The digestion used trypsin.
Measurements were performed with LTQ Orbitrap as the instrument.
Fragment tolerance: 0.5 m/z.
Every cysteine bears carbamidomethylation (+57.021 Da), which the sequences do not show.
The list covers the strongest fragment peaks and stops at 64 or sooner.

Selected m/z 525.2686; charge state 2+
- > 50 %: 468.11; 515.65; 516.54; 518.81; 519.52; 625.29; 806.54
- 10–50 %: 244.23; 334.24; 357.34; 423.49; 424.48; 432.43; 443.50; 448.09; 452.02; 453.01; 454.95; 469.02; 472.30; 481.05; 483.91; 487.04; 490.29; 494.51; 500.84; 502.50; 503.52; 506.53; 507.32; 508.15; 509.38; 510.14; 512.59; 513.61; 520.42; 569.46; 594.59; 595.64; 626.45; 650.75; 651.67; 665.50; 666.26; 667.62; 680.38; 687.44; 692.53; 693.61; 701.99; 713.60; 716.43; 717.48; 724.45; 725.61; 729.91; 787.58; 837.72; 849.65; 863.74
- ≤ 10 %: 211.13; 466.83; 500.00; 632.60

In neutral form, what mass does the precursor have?
From (m/z − 1.00728) × 2 we get 1048.523 Da.

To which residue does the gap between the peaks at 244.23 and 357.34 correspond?
The peaks are 113.11 apart, matching leucine or isoleucine (L/I) with residue mass 113.08.

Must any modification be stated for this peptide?
No, there is none to report.

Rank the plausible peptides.
1. GEFFPDIPK (prob. 0.99)

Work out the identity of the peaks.
244.23: y2, 334.24: b3, 357.34: y3, 432.43: y7^2+, 472.30: y4, 516.54: precursor-18^2+, 569.46: y5, 716.43: y6, 717.48: y6 iso1, 806.54: b7, 863.74: y7